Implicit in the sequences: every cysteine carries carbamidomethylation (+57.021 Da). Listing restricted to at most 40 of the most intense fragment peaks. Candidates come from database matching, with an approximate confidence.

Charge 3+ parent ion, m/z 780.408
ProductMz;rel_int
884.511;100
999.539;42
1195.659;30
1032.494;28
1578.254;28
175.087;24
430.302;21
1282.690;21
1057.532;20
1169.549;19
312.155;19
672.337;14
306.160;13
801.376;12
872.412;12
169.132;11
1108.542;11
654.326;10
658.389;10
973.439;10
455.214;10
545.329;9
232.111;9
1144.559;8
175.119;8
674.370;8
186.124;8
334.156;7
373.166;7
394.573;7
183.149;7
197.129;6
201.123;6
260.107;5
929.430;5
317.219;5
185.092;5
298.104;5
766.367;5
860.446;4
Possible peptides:
1) [Gln->pyro-Glu]-QGEFKVEAGKSPVDPIEDLGLK (secure)
Mods: cyclisation to pyroglutamate on the N-terminus
Molecular formula: C105H167N25O35
Theoretical neutral mass: 2338.2056 Da
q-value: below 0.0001
Order not fixed by the main ion series: Q1-E3, F4-V6, P12-V13, P15-I16, G20-K22
Peak identities:
y3: 317.219
y4: 430.302
y5: 545.329
y6: 674.370
y8: 884.511
y9: 999.539
y11: 1195.659
y12: 1282.690
b3: 298.104
b6: 672.337
b7: 801.376
b8: 872.412
b9: 929.430
b10: 1057.532
b11: 1144.559
b6-H2O: 654.326
internal PV-CO: 169.132
internal SP: 185.092
internal GK: 186.124
internal PV: 197.129
internal PVD: 312.155
internal DPIE: 455.214
Apparently also in the isolation window: FWEVISDEHGIDPTGTYHGDSDLQLER [z=4] - y1 175.119, b2 334.156, y5 658.389, y7 860.446, y9 1032.494, y10 1169.549

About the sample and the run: The biological source of the sample is Schistosoma mansoni. The sample: material: esophageal fragment; time: adult, 45 days after mouse infection. Protein digestion was performed with trypsin.